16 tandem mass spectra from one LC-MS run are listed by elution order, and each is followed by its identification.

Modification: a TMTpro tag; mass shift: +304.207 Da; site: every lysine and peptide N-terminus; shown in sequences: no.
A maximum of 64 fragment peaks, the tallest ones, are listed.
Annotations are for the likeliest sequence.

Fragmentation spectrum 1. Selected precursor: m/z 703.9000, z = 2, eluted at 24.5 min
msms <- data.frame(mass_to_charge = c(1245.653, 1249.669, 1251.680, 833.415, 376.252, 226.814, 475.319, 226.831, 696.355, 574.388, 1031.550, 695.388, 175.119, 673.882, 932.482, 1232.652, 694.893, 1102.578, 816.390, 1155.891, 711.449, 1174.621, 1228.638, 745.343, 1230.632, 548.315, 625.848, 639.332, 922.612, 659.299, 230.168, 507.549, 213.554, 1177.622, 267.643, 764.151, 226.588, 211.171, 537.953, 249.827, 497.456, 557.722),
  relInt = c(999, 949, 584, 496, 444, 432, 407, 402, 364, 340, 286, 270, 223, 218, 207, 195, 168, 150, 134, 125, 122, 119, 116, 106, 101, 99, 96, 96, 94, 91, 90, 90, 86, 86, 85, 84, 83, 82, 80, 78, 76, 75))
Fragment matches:
- 175.119: y(1)
- 376.252: b(1)
- 475.319: b(2)
- 548.315: b(9) 2+
- 574.388: b(3)
- 639.332: y(6)
- 694.893: parent-H2O 2+
- 695.388: parent-NH3 2+
- 696.355: y(7)
- 711.449: b(4)
- 816.390: y(8)-NH3
- 833.415: y(8)
- 932.482: y(9)
- 1031.550: y(10)
Rank 1: AVVHGGGVNHR [high, 99%]
Monoisotopic mass: 1405.7863 Da | Explained intensity: 39% | Precursor neutral mass: 1405.785 Da | Residues the ladder does not order: G6-N9

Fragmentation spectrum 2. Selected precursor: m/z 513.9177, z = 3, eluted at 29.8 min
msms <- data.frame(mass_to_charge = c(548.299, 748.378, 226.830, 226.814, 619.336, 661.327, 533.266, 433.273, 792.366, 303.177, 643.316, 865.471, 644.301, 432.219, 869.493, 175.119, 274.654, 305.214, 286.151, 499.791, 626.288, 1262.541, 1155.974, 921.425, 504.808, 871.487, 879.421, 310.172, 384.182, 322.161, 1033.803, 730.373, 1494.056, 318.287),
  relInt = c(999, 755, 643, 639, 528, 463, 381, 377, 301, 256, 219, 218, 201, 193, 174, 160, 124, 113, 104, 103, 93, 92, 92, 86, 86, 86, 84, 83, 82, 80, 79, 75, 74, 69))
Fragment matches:
- 175.119: y(1)
- 286.151: y(2)-NH3
- 303.177: y(2)
- 305.214: intact tag
- 322.161: y(5)-H2O 2+
- 432.219: y(3)
- 433.273: b(1)
- 533.266: y(4)
- 548.299: b(2)
- 619.336: b(3)
- 643.316: y(5)-H2O
- 644.301: y(5)-NH3
- 661.327: y(5)
- 730.373: b(4)-H2O
- 748.378: b(4)
- 792.366: y(6)
- 879.421: b(5)
Rank 1: QDAEMQTEQR [high, 99%]
Monoisotopic mass: 1538.7320 Da | Explained intensity: 65% | Precursor neutral mass: 1538.731 Da | Residues the ladder does not order: none

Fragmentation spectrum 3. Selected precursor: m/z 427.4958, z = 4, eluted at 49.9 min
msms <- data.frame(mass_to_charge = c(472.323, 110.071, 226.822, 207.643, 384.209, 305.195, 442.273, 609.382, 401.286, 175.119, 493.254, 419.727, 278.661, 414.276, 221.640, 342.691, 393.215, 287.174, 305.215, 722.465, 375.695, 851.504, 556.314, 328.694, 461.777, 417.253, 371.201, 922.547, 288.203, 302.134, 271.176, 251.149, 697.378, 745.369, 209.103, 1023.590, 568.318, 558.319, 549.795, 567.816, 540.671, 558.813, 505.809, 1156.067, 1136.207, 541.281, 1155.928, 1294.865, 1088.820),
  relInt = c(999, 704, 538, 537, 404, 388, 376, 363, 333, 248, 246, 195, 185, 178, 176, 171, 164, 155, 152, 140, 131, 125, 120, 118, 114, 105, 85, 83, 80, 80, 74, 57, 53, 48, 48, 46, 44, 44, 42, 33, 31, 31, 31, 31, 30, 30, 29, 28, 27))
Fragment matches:
- 110.071: imm. H
- 175.119: y(1)
- 209.103: HA internal
- 221.640: b(1) 2+
- 251.149: LH internal
- 271.176: y(2)-NH3
- 278.661: b(2) 2+
- 288.203: y(2)
- 302.134: TAE internal
- 305.195: y(5) 2+
- 305.215: intact tag
- 342.691: b(3) 2+
- 384.209: b(4)-H2O 2+
- 393.215: b(4) 2+
- 401.286: y(3)
- 414.276: a(1)
- 417.253: y(7)-H2O 2+
- 419.727: b(5)-H2O 2+
- 442.273: b(1)
- 461.777: y(8) 2+
- 472.323: y(4)
- 493.254: b(6) 2+
- 541.281: b(7)-NH3 2+
- 549.795: b(7) 2+
- 556.314: b(2)
- 567.816: y(10)-NH3 2+
- 568.318: y(10)-NH3 2+ isotope
- 609.382: y(5)
- 722.465: y(6)
- 851.504: y(7)
- 922.547: y(8)
- 1023.590: y(9)
Rank 1: HNQTAELHALLR [high, 99%]
Monoisotopic mass: 1705.9548 Da | Explained intensity: 77% | Precursor neutral mass: 1705.954 Da | Residues the ladder does not order: none

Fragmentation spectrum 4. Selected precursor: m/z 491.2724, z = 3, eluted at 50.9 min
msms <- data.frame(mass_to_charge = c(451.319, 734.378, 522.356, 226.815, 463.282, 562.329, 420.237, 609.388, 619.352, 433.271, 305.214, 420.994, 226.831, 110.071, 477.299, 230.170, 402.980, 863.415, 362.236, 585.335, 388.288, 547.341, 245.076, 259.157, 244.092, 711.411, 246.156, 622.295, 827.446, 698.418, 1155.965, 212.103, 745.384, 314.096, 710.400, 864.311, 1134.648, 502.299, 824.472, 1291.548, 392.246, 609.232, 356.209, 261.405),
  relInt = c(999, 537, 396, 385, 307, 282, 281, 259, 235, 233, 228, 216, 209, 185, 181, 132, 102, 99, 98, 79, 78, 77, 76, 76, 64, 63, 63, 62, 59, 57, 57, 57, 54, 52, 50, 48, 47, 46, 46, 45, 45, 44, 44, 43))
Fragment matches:
- 244.092: AGD internal
- 245.076: DE internal
- 305.214: intact tag
- 451.319: y(1)
- 522.356: y(2)
- 562.329: b(2)
- 609.388: y(3)
- 619.352: b(3)
- 734.378: b(4)
- 863.415: b(5)
Rank 1: WAGDESAK [high, 99%]
Monoisotopic mass: 1470.7964 Da | Explained intensity: 47% | Precursor neutral mass: 1470.795 Da | Residues the ladder does not order: W1-A2

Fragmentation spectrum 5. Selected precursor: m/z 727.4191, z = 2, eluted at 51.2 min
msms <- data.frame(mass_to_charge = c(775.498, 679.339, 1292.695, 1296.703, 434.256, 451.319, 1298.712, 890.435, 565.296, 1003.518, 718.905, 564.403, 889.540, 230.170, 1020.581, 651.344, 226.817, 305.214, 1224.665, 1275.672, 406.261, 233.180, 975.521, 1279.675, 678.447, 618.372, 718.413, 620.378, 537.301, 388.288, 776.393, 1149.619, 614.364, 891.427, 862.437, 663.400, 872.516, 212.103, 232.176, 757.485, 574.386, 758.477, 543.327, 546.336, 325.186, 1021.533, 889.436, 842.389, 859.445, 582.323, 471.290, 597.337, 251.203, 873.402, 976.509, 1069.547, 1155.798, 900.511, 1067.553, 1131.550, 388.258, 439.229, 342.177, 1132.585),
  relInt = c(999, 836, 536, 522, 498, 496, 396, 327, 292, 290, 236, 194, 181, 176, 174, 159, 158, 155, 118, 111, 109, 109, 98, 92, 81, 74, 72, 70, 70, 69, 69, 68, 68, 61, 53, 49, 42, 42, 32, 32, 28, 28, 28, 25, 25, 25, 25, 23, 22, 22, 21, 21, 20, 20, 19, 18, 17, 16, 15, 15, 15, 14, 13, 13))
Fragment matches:
- 212.103: NP internal
- 305.214: intact tag
- 325.186: PNI internal
- 406.261: a(1)
- 434.256: b(1)
- 439.229: NPNI internal
- 451.319: y(1)
- 537.301: a(2)
- 564.403: y(2)
- 565.296: b(2)
- 651.344: a(3)
- 678.447: y(3)
- 679.339: b(3)
- 718.413: parent-H2O 2+
- 718.905: parent-NH3 2+
- 757.485: y(4)-H2O
- 758.477: y(4)-NH3
- 775.498: y(4)
- 776.393: b(4)
- 862.437: a(5)
- 872.516: y(5)-NH3
- 873.402: b(5)-NH3
- 889.540: y(5)
- 890.435: b(5)
- 975.521: a(6)
- 1003.518: b(6)
- 1020.581: y(6)
Rank 1: EMNPNIK [high, 99%]
Monoisotopic mass: 1452.8256 Da | Explained intensity: 64% | Precursor neutral mass: 1452.824 Da | Residues the ladder does not order: none

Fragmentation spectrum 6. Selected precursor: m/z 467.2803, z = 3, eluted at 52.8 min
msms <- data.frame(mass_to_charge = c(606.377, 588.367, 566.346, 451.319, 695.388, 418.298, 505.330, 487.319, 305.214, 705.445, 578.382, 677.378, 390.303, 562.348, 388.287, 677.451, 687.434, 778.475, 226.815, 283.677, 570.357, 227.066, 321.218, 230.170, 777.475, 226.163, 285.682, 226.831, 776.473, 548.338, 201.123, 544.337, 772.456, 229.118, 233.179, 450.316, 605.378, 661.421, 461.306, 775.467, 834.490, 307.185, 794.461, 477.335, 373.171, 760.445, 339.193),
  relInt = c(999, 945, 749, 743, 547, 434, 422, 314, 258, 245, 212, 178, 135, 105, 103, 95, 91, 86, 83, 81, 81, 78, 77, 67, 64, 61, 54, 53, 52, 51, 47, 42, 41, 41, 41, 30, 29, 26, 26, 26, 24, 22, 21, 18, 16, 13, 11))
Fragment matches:
- 201.123: TV internal
- 226.163: y(1) 2+
- 229.118: VE internal
- 283.677: y(2) 2+
- 305.214: intact tag
- 339.193: y(3)-H2O 2+
- 390.303: a(1)
- 418.298: b(1)
- 451.319: y(1)
- 477.335: a(2)
- 487.319: b(2)-H2O
- 505.330: b(2)
- 548.338: y(2)-H2O
- 566.346: y(2)
- 578.382: a(3)
- 588.367: b(3)-H2O
- 606.377: b(3)
- 677.378: y(3)-H2O
- 677.451: a(4)
- 687.434: b(4)-H2O
- 695.388: y(3)
- 705.445: b(4)
- 794.461: y(4)
- 834.490: b(5)
Rank 1: ISTVEDK [high, 98%]
Monoisotopic mass: 1398.8215 Da | Explained intensity: 85% | Precursor neutral mass: 1398.819 Da | Residues the ladder does not order: none

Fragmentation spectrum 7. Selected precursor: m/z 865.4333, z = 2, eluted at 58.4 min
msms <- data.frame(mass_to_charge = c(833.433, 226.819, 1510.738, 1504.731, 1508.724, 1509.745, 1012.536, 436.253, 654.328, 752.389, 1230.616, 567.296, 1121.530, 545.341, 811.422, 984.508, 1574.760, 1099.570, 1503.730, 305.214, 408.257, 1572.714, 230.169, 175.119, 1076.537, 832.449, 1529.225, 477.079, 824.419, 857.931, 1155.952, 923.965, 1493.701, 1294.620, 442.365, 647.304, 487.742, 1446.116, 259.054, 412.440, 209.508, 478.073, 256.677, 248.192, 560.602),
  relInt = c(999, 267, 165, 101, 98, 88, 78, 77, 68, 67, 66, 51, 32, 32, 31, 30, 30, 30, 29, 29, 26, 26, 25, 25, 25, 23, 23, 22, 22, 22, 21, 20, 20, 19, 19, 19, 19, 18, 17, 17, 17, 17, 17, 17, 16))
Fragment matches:
- 175.119: y(1)
- 305.214: intact tag
- 408.257: a(1)
- 436.253: b(1)
- 545.341: y(5)
- 567.296: b(2)
- 654.328: b(3)
- 832.449: y(8)
- 833.433: parent-CH4SO 2+
- 1012.536: y(10)-CH4SO
- 1076.537: y(10)
- 1099.570: y(11)-CH4SO
- 1121.530: b(8)-CH4SO
- 1230.616: y(12)-CH4SO
- 1294.620: y(12)
Rank 1: MMSPM(+15.99)SAEATVVR [fairly high, 90%]
Monoisotopic mass: 1728.8533 Da | Explained intensity: 55% | Precursor neutral mass: 1728.852 Da | Residues the ladder does not order: P4-M5, S6-E8, A9-V12

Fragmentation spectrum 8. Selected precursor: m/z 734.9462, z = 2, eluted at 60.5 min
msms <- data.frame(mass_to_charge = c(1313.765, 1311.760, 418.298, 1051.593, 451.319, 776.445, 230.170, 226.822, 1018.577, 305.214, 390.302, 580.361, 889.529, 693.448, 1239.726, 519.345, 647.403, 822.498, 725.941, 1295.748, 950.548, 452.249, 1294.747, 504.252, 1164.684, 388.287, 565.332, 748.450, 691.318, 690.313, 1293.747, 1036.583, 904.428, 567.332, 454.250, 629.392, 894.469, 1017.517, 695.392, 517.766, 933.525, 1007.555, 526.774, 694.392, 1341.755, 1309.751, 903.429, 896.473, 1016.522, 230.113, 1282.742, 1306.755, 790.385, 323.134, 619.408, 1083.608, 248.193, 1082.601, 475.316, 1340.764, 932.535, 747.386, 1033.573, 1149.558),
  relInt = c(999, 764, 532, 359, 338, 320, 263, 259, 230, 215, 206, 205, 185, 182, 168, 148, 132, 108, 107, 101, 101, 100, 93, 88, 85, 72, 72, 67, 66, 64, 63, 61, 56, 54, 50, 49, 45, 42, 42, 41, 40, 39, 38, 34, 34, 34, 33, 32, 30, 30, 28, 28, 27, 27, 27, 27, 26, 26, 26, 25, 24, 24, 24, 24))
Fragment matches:
- 230.113: TQ internal
- 305.214: intact tag
- 390.302: a(1)
- 418.298: b(1)
- 451.319: y(1)
- 519.345: b(2)
- 580.361: y(2)
- 619.408: a(3)
- 629.392: b(3)-H2O
- 647.403: b(3)
- 693.448: y(3)
- 725.941: parent-H2O 2+
- 748.450: a(4)
- 776.445: b(4)
- 889.529: b(5)
- 932.535: y(5)-H2O
- 933.525: y(5)-NH3
- 950.548: y(5)
- 1018.577: b(6)
- 1051.593: y(6)
Rank 1: ITQELEK [high, 99%]
Monoisotopic mass: 1467.8794 Da | Explained intensity: 45% | Precursor neutral mass: 1467.878 Da | Residues the ladder does not order: none

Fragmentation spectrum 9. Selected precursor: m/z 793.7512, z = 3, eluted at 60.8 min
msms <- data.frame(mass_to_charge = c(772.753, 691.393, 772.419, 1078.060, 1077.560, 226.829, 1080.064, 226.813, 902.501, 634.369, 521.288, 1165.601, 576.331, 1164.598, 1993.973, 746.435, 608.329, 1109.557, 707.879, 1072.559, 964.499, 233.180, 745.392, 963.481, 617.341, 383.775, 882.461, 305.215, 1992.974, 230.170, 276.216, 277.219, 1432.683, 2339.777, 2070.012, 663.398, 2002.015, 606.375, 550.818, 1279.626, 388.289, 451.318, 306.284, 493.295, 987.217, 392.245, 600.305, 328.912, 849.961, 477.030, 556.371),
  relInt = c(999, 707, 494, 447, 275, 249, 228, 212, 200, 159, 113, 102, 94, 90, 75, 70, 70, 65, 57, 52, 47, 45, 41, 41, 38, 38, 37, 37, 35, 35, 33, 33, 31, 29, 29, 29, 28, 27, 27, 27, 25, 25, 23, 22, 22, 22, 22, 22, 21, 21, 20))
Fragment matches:
- 305.215: intact tag
- 550.818: b(4) 2+
- 600.305: y(5)-NH3
- 608.329: b(5) 2+
- 617.341: y(5)
- 772.419: parent-CH4SO 3+
- 772.753: parent-CH4SO 3+ isotope
- 902.501: y(8)
- 964.499: y(14) 2+
- 1164.598: y(10)
- 1165.601: y(10) isotope
- 1279.626: y(11)
Rank 1: M(+15.99)KSEDFDSVVNTNLR [fairly high, 90%]
Monoisotopic mass: 2378.2397 Da | Explained intensity: 38% | Precursor neutral mass: 2378.232 Da | Residues the ladder does not order: K2-E4, F6-D7, S8-V10, N11-R15

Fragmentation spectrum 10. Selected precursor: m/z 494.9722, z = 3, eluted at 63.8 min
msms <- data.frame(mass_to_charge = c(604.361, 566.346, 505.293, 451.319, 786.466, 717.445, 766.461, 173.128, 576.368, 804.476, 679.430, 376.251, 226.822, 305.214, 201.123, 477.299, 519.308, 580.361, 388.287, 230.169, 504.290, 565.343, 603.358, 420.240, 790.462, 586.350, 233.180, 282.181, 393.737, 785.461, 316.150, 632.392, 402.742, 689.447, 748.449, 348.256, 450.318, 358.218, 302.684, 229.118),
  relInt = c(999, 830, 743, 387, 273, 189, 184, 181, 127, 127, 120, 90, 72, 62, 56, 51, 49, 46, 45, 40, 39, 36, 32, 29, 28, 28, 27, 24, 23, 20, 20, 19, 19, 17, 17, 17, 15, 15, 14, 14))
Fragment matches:
- 173.128: IS-CO internal
- 201.123: IS internal
- 229.118: EV internal
- 305.214: intact tag
- 316.150: SID internal
- 348.256: a(1)
- 376.251: b(1)
- 451.319: y(1)
- 477.299: a(2)
- 505.293: b(2)
- 566.346: y(2)
- 576.368: a(3)
- 586.350: b(3)-H2O
- 604.361: b(3)
- 679.430: y(3)
- 689.447: a(4)
- 717.445: b(4)
- 748.449: y(4)-H2O
- 766.461: y(4)
- 786.466: b(5)-H2O
- 804.476: b(5)
Rank 1: AEVISIDK [high, 99%]
Monoisotopic mass: 1481.8950 Da | Explained intensity: 88% | Precursor neutral mass: 1481.895 Da | Residues the ladder does not order: none

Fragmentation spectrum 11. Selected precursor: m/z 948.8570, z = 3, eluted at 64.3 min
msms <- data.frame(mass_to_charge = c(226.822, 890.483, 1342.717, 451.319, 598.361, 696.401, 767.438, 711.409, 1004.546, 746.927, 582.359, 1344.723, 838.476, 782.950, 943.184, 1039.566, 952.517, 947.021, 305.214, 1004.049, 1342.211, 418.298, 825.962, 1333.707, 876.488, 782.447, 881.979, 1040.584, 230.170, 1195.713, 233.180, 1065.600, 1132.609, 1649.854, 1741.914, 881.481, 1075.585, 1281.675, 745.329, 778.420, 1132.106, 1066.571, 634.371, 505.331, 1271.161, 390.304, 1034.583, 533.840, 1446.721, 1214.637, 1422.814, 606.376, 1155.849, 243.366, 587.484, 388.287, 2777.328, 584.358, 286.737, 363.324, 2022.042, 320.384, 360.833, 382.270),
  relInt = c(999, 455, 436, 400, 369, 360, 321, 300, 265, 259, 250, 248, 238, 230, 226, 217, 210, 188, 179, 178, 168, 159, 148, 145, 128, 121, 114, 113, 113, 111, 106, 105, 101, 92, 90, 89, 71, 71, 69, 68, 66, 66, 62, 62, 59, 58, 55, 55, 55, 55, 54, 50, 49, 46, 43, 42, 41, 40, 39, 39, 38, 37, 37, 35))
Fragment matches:
- 305.214: intact tag
- 390.304: a(1)
- 418.298: b(1)
- 451.319: y(1)
- 505.331: b(2)
- 533.840: b(4) 2+
- 582.359: y(2)
- 598.361: b(5) 2+
- 606.376: a(3)
- 634.371: b(3)
- 696.401: y(3)
- 711.409: b(7) 2+
- 746.927: b(8) 2+
- 767.438: y(4)
- 778.420: SEKE internal
- 782.447: b(9) 2+
- 825.962: b(10) 2+
- 838.476: y(5)
- 881.481: b(11)-H2O 2+
- 881.979: b(11)-H2O 2+ isotope
- 890.483: b(11) 2+
- 943.184: parent-NH3 3+
- 947.021: b(12) 2+
- 952.517: y(6)
- 1004.049: b(13) 2+
- 1004.546: b(13) 2+ isotope
- 1039.566: b(14) 2+
- 1065.600: y(7)
- 1066.571: b(15)-NH3 2+
- 1132.106: b(16) 2+
- 1132.609: b(16) 2+ isotope
- 1195.713: b(5)
- 1281.675: y(9)
- 1649.854: y(13)
Rank 1: LSEKEPEAASELNAANMK [high, 99%]
Monoisotopic mass: 2843.5520 Da | Explained intensity: 62% | Precursor neutral mass: 2843.549 Da | Residues the ladder does not order: P6-E7

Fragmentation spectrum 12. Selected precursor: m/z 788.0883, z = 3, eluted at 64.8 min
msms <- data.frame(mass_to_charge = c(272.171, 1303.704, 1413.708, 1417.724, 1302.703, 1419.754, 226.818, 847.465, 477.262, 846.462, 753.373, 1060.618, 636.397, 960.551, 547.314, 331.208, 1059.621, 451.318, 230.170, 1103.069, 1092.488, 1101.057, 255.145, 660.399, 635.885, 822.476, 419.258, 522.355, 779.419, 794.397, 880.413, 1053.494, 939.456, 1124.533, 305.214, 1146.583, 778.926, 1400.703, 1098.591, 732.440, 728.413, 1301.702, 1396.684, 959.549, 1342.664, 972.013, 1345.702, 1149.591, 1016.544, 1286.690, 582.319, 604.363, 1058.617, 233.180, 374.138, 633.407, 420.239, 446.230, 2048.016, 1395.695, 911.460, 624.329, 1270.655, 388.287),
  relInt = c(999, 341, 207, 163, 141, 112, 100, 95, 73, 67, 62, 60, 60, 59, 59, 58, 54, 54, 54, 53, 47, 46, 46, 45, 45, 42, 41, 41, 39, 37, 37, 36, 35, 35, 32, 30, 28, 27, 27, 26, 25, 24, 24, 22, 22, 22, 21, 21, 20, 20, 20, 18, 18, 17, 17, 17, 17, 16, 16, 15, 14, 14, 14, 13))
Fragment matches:
- 305.214: intact tag
- 331.208: y(3)
- 420.239: b(1)
- 446.230: y(4)
- 604.363: b(3)
- 635.885: b(6) 2+
- 880.413: y(8)
- 972.013: y(15) 2+
- 1016.544: b(13) 2+
- 1092.488: y(10)
Rank 1: DALYAKPDFSEADGVR [fairly high, 90%]
Monoisotopic mass: 2361.2462 Da | Explained intensity: 8% | Precursor neutral mass: 2361.243 Da | Residues the ladder does not order: A2-L3, Y4-K6, P7-D8, F9-A12, G14-R16
Looks chimeric with: NQIADLVGADPR (2+, m/z 786.94): y(2) 272.171, b(2) 547.314, b(3) 660.399, b(5) 846.462, b(6) 959.549, b(7) 1058.617, b(10) 1301.702

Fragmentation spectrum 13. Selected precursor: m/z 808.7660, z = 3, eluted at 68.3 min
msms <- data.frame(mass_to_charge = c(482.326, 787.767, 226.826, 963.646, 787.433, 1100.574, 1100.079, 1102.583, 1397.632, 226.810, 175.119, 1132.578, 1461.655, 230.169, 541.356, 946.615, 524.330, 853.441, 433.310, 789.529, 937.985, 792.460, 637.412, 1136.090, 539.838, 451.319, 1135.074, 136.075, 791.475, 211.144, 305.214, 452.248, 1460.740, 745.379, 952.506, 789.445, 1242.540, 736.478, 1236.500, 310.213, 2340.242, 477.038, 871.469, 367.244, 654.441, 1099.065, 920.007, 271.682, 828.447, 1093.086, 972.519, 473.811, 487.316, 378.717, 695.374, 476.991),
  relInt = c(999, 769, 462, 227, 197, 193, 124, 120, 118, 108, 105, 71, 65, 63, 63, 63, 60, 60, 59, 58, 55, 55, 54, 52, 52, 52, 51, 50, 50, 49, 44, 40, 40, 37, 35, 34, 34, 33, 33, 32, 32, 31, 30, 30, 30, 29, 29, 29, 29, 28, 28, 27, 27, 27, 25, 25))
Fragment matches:
- 136.075: imm. Y
- 175.119: y(1)
- 305.214: intact tag
- 310.213: PLV internal
- 367.244: PIR internal
- 452.248: b(1)
- 473.811: y(8)-NH3 2+
- 482.326: y(8) 2+
- 487.316: b(2)-CH4SO
- 524.330: y(4)-NH3
- 539.838: y(9) 2+
- 541.356: y(4)
- 637.412: y(5)-NH3
- 654.441: y(5)
- 695.374: b(4)
- 736.478: y(6)-NH3
- 787.433: parent-CH4SO 3+
- 789.445: b(6)-CH4SO
- 828.447: y(14)-NH3 2+
- 853.441: b(6)
- 946.615: y(8)-NH3
- 952.506: b(7)-CH4SO
- 963.646: y(8)
- 1461.655: b(11)
Rank 1: M(+15.99)VGSGTYNSEDPLVLPIRR [fairly high, 90%]
Monoisotopic mass: 2423.2803 Da | Explained intensity: 45% | Precursor neutral mass: 2423.276 Da | Residues the ladder does not order: V2-S4, G5-T6, Y7-E10, P12-V14, P16-R18

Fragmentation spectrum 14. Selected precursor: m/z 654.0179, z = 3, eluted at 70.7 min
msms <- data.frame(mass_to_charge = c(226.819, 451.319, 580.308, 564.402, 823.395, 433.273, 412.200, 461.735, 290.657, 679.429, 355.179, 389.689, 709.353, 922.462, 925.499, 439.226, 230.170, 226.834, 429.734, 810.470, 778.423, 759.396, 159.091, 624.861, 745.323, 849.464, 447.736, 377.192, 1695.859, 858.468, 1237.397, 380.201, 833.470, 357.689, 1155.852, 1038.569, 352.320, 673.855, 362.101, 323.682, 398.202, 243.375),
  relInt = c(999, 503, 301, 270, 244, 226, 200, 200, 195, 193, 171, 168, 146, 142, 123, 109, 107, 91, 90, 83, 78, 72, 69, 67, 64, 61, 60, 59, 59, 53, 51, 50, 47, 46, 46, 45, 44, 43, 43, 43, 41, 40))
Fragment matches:
- 362.101: DMD internal
- 433.273: b(2)
- 451.319: y(1)
- 564.402: y(2)
- 580.308: b(3)
- 679.429: y(3)
- 709.353: b(4)
- 759.396: b(5)-CH4SO
- 810.470: y(4)
- 823.395: b(5)
- 858.468: b(6)-CH4SO
- 922.462: b(6)
- 925.499: y(5)
- 1038.569: y(6)
Rank 1: GAM(+15.99)ENVIDMDLK [high, 99%]
Monoisotopic mass: 1959.0302 Da | Explained intensity: 43% | Precursor neutral mass: 1959.032 Da | Residues the ladder does not order: G1-A2

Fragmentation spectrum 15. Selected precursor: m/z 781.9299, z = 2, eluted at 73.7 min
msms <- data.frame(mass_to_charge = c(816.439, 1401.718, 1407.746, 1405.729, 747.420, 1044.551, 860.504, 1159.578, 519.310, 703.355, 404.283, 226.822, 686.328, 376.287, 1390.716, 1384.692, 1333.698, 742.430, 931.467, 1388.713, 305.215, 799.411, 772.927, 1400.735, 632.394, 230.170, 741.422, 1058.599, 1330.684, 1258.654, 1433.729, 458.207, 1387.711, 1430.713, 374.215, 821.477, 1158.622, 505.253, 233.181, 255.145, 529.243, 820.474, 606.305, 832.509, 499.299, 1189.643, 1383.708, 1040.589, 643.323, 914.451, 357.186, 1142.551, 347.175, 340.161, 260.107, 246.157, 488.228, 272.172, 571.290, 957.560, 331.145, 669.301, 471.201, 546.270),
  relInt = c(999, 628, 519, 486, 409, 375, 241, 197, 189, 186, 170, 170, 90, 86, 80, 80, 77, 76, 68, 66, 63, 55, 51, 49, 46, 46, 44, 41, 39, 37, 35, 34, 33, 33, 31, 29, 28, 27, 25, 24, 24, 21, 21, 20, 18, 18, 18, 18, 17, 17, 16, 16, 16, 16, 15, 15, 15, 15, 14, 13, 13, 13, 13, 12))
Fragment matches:
- 246.157: y(2)
- 260.107: MQ internal
- 305.215: intact tag
- 331.145: MQA internal
- 357.186: y(3)-NH3
- 374.215: y(3)
- 376.287: a(1)
- 404.283: b(1)
- 458.207: PTMQ internal
- 488.228: y(4)-NH3
- 505.253: y(4)
- 519.310: b(2)
- 529.243: PTMQA internal
- 571.290: y(10)-H2O 2+
- 606.305: y(5)
- 632.394: b(3)
- 686.328: y(6)-NH3
- 703.355: y(6)
- 747.420: b(4)
- 772.927: parent-H2O 2+
- 799.411: y(7)-NH3
- 816.439: y(7)
- 832.509: a(5)
- 860.504: b(5)
- 931.467: y(8)
- 957.560: b(6)
- 1040.589: b(7)-H2O
- 1044.551: y(9)
- 1058.599: b(7)
- 1142.551: y(10)-NH3
- 1159.578: y(10)
- 1189.643: b(8)
Rank 1: VDLDLPTMQAR [high, 99%]
Monoisotopic mass: 1561.8459 Da | Explained intensity: 56% | Precursor neutral mass: 1561.845 Da | Residues the ladder does not order: A10-R11

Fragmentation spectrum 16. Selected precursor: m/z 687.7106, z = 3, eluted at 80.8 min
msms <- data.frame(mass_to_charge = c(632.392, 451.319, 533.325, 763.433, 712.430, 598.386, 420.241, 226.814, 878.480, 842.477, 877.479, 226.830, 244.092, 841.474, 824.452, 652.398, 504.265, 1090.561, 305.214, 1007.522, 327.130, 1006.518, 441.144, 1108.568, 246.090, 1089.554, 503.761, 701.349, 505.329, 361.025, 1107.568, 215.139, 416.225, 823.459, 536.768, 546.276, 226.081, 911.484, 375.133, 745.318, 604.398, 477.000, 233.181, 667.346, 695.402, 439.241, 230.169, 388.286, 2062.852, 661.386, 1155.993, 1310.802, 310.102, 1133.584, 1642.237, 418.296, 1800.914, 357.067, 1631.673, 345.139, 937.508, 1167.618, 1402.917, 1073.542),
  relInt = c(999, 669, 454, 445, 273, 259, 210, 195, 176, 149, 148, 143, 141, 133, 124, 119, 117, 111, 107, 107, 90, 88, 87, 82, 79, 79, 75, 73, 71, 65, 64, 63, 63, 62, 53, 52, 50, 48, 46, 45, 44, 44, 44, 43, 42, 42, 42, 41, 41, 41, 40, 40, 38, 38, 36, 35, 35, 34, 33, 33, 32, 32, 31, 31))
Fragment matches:
- 215.139: TL internal
- 226.081: NE-H2O internal
- 244.092: NE internal
- 246.090: MN internal
- 305.214: intact tag
- 327.130: NET-H2O internal
- 345.139: NET internal
- 375.133: MNE internal
- 420.241: b(1)
- 451.319: y(1)
- 505.329: a(2)
- 533.325: b(2)
- 598.386: y(2)
- 604.398: a(3)
- 632.392: b(3)
- 695.402: y(3)-NH3
- 712.430: y(3)
- 763.433: b(4)
- 823.459: y(4)-H2O
- 824.452: y(4)-NH3
- 841.474: y(4)
- 877.479: b(5)
- 1006.518: b(6)
- 1007.522: b(6) isotope
- 1089.554: b(7)-H2O
- 1107.568: b(7)
- 1108.568: b(7) isotope
- 1167.618: y(7)-NH3
Rank 1: DIVMNETLENFK [high, 99%]
Monoisotopic mass: 2060.1109 Da | Explained intensity: 68% | Precursor neutral mass: 2060.110 Da | Residues the ladder does not order: none

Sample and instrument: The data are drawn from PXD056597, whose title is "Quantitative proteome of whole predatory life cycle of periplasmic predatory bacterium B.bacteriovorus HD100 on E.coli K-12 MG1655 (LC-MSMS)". The sample comes from Bdellovibrio bacteriovorus HD100. Sample conditions: strain: HD100 and K-12 MG1655; material: cell pellet; genotype: wild type; medium: Ca/HEPES buffer. For digestion, trypsin was used. Data acquired on Orbitrap Fusion Lumos.